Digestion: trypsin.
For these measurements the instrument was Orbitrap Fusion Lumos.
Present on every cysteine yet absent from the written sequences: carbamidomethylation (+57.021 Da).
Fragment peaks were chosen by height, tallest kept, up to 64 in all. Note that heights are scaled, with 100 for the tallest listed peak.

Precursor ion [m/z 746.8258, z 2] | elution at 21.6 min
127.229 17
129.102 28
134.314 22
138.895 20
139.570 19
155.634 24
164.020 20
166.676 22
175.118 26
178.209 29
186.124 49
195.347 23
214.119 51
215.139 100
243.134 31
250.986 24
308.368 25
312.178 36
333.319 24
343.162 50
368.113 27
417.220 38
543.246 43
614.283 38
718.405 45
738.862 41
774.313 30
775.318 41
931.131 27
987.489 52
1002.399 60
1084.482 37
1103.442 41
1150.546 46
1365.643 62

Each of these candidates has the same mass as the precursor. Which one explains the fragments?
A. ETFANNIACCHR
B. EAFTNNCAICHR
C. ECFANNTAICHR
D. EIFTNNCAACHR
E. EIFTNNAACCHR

Candidate D.

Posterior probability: 0.99
Fragment annotation:
175.118 → y1
215.139 → a2
243.134 → b2
312.178 → y2
543.246 → y4
614.283 → y5
774.313 → y6
1002.399 → y8
1103.442 → y9